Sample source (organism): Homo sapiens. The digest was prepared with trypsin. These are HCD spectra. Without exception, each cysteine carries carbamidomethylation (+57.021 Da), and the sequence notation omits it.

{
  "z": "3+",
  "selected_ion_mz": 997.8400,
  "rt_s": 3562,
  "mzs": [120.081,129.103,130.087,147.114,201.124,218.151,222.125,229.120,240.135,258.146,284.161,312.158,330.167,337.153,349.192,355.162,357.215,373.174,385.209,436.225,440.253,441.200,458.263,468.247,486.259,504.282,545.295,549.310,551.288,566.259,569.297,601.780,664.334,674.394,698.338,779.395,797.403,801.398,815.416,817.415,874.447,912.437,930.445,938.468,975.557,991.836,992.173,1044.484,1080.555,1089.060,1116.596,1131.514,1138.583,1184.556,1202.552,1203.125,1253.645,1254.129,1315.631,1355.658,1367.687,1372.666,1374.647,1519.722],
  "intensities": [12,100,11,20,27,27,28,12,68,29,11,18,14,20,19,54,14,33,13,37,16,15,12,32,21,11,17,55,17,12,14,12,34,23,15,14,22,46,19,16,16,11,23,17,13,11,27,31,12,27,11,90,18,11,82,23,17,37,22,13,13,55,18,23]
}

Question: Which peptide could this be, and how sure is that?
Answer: EKDLTEVSTLKDLFGLASNEHDLSMAK (confidence 0.99)

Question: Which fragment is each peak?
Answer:
- 147.114: y1
- 218.151: y2
- 349.192: y3
- 436.225: y4
- 549.310: y5
- 664.334: y6
- 801.398: y7
- 930.445: y8
- 1044.484: y9
- 1131.514: y10
- 566.259: y10^2
- 1202.552: y11
- 601.780: y11^2
- 1315.631: y12
- 1372.666: y13
- 1519.722: y14
- 938.468: y17^2
- 1089.060: y20^2
- 1138.583: y21^2
- 1203.125: y22^2
- 1253.645: y23^2
- 1367.687: y25^2
- 258.146: b2
- 373.174: b3
- 486.259: b4
- 815.416: b7
- 1116.596: b10
- 129.103: y1-H2O
- 130.087: y1-NH3
- 201.124: y2-NH3
- 912.437: y8-H2O
- 1184.556: y11-H2O
- 1355.658: y13-NH3
- 1080.555: y20-NH3^2
- 240.135: b2-H2O
- 355.162: b3-H2O
- 468.247: b4-H2O
- 569.297: b5-H2O
- 698.338: b6-H2O
- 797.403: b7-H2O
- 458.263: a4
- 991.836: precursor-H2O^3
- 992.173: precursor-NH3^3
- 229.120: int. DL
- 312.158: int. DLT-H2O
- 330.167: int. DLT
- 357.215: int. KDL
- 504.282: int. KDLF
- 120.081: imm. F

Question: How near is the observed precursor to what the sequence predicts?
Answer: The error is +2.5 ppm, given a calculated m/z of 997.8375.

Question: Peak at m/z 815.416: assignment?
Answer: m/z 815.416 is assigned as b7, that is, the first 7 residues (EKDLTEV), charge 1+.

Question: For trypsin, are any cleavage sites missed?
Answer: Missed cleavage count: 2; located after K2 and K11.